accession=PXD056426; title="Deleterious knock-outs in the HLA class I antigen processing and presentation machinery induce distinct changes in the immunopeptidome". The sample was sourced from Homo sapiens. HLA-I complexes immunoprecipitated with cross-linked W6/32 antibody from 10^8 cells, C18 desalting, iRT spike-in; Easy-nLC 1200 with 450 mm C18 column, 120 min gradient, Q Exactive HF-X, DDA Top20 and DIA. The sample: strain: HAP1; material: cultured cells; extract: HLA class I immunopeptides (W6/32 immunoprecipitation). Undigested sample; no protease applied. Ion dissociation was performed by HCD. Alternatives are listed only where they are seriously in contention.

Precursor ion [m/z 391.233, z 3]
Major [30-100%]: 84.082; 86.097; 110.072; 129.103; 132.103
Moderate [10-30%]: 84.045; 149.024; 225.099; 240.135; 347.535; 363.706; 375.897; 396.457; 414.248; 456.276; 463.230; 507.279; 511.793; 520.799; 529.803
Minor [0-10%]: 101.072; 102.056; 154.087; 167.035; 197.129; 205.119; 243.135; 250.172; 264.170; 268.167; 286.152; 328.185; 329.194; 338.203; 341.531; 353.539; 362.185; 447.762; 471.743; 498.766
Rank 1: REKLQQKEL (near certain, 99%)
Modified residues: none | Formula: C50H90N16O16 | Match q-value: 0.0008 | Species: Homo sapiens | Neutral mass: 1170.677 Da | Residues whose order the peaks leave open: R1-E2, Q5-K7
Ion assignments: 84.045 = immonium E-H2O | 84.082 = immonium K-NH3 | 86.097 = immonium L/I | 101.072 = immonium Q | 102.056 = immonium E | 132.103 = y1+ | 243.135 = y2-H2O+ | 264.170 = b4++ | 286.152 = b2+ | 414.248 = b3+ | 447.762 = b7-NH3++ | 456.276 = b7++ | 511.793 = b8-H2O++ | 520.799 = b8++